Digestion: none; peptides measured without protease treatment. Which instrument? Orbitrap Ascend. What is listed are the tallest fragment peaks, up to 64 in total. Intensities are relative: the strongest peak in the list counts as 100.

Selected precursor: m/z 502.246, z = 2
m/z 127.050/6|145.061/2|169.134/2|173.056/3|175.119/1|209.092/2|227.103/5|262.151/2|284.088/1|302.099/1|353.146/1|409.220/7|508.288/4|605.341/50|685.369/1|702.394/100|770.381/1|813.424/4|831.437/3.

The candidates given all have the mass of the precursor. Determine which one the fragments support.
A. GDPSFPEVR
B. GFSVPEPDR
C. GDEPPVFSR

The peptide is GDEPPVFSR (C).

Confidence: near certain, 99%
What each peak is: y1 175.12, y2 262.15, y3 409.22, y4 508.29, y5 605.34, y6 702.39, y7 831.44, b2 173.06, b3 302.10, y6-NH3 685.37, y7-H2O 813.42, b3-H2O 284.09, a2 145.06, internal EP-H2O 209.09, internal EP 227.10